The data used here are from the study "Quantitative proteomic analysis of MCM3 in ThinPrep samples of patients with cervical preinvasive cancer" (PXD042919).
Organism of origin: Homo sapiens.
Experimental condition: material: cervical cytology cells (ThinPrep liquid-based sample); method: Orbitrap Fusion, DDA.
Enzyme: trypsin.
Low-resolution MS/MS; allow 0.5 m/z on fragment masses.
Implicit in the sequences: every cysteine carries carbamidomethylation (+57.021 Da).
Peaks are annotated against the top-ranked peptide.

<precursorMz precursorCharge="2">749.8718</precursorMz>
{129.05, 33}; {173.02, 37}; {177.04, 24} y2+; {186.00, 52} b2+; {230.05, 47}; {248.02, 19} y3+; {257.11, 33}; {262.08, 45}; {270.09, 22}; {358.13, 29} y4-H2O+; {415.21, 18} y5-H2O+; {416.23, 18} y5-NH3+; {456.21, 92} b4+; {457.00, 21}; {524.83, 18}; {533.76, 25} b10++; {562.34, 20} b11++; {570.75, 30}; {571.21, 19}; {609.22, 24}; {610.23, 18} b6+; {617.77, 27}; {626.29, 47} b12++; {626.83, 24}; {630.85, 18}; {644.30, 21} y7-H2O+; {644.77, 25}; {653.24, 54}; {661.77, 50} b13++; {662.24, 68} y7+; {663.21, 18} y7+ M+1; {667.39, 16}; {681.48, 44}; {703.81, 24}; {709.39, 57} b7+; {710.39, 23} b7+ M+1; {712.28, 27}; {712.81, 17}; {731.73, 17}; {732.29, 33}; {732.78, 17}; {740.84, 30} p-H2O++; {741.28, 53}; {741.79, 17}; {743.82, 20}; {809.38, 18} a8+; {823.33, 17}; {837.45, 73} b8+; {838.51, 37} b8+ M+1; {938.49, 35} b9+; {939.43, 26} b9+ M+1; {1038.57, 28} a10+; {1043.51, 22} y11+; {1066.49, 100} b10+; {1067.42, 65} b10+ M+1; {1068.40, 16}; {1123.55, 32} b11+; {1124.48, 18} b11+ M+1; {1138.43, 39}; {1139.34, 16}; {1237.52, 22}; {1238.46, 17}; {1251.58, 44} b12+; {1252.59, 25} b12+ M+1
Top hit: GQNRPGVQTQGQATG
Confidence in the match: 99%
Other contenders: n/a
Chemical formula: C59H99N23O23
Monoisotopic mass: 1497.7284 Da
Precursor error: +0.4 ppm
Share of listed intensity explained: 57%
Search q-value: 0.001
Organism: Homo sapiens
Neutral mass: 1497.729 Da